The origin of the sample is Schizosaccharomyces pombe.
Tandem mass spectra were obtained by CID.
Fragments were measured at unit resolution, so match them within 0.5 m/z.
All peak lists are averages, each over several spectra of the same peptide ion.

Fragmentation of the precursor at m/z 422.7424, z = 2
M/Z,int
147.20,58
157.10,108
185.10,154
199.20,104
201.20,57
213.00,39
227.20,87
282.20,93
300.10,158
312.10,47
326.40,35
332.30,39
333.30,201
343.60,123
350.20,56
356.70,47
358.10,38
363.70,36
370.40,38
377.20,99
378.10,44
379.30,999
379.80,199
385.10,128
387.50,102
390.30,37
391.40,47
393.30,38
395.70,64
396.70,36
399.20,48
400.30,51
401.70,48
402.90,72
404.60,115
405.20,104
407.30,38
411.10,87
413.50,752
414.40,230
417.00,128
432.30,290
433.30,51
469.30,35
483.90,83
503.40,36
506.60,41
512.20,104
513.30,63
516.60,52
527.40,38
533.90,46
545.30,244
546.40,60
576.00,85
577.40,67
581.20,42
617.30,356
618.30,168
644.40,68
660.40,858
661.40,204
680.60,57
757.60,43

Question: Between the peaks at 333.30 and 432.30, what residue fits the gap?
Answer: Gap 99.00: valine (V), residue mass 99.07.

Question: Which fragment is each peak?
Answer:
147.20 → y1 +K
333.30 → y3 +SV
432.30 → y4 +V
545.30 → y5 +I
660.40 → y6 +D
379.30 → y7++ +P
185.10 → b2 +SP
300.10 → b3 +D
512.20 → b5 +IV
527.40 → y5-H2O
282.20 → b3-H2O
581.20 → b6-H2O
157.10 → a2
413.50 → precursor-H2O++
433.30 → y4 iso1
546.40 → y5 iso1
661.40 → y6 iso1

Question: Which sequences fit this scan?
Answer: SPDIVSVK
ID confidence: 99%

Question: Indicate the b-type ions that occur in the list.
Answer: b2, b3 and b5.

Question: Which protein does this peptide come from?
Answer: MICOS complex subunit mic60 (mic60, O59725), residues 474 to 481.

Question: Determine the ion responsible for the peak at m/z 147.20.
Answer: Assignment for m/z 147.20: y1, i.e. the last residue (K), charge 1+.